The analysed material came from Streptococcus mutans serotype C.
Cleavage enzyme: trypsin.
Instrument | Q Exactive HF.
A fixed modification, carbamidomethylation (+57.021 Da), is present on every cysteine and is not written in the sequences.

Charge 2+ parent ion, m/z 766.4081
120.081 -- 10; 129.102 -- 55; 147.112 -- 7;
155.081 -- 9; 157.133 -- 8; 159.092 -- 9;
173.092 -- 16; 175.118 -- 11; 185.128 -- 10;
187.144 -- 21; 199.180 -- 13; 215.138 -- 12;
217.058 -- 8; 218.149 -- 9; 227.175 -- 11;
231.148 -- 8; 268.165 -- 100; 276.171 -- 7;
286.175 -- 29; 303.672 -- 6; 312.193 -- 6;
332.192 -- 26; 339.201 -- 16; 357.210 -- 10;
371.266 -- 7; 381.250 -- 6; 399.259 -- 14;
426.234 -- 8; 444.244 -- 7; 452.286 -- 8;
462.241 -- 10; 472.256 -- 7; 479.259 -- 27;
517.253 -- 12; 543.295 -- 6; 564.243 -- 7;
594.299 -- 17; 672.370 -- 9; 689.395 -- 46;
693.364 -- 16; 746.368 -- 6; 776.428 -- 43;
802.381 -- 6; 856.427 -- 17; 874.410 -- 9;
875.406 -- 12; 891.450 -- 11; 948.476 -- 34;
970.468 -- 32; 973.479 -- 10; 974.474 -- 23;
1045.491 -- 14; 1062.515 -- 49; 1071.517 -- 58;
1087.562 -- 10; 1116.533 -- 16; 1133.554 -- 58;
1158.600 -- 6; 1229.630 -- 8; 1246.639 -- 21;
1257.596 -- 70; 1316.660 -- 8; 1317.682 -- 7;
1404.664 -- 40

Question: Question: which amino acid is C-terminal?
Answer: K, lysine.

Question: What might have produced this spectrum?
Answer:
  ATILANGDSPLFNAK (0.99)

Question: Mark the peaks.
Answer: 120.081 (Imm-F) | 129.102 (y1-H2O) | 147.112 (y1) | 155.081 (b2-H2O) | 157.133 (int(LA-CO)) | 173.092 (b2) | 185.128 (int(LA)) | 187.144 (int(TI-CO)) | 199.180 (int(IL-CO)) | 215.138 (int(TI)) | 218.149 (y2) | 227.175 (int(IL)) | 268.165 (b3-H2O) | 286.175 (b3) | 332.192 (y3) | 371.266 (a4) | 381.250 (b4-H2O) | 399.259 (b4) | 452.286 (b5-H2O) | 472.256 (int(PLFN)) | 479.259 (y4) | 672.370 (y6-NH3) | 689.395 (y6) | 776.428 (y7) | 891.450 (y8) | 948.476 (y9) | 1045.491 (y10-NH3) | 1062.515 (y10) | 1116.533 (y11-NH3) | 1133.554 (y11) | 1246.639 (y12)

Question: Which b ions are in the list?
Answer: b2, b3 and b4.

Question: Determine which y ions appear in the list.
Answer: y1, y2, y3, y4, y6, y7, y8, y9, y10, y11 and y12.